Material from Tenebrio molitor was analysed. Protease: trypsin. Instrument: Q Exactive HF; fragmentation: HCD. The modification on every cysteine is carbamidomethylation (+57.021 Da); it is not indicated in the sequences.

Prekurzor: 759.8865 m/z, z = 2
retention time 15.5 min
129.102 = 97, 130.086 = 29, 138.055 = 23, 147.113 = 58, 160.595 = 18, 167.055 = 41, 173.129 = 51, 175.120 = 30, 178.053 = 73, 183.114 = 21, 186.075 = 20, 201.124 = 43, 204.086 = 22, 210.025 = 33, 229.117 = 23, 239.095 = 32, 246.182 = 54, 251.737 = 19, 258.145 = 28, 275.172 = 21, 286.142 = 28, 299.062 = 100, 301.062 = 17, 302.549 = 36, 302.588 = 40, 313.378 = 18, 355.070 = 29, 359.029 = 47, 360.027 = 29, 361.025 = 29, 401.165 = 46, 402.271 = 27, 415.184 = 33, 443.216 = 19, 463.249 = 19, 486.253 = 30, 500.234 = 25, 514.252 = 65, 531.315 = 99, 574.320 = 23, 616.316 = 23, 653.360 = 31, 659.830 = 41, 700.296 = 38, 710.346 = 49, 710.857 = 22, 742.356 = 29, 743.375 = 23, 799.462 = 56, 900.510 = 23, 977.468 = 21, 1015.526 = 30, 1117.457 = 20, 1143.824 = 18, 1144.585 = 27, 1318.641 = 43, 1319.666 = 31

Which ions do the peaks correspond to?
129.102 is y1-H2O | 130.086 is y1-NH3 | 147.113 is y1 | 173.129 is a2 | 183.114 is b2-H2O | 201.124 is b2 | 258.145 is y2-NH3 | 275.172 is y2 | 574.320 is y5 | 616.316 is y11²⁺ | 653.360 is internal PKGEIQ | 659.830 is y12²⁺ | 710.346 is y13²⁺ | 799.462 is y7 | 900.510 is y8 | 1015.526 is y9 | 1144.585 is y10 | 1318.641 is y12

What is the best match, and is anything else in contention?
#1 VTSSEDTPKGEIQK - confident

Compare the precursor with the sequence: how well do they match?
Calculation gives m/z 759.8859, hence an error of +0.7 ppm.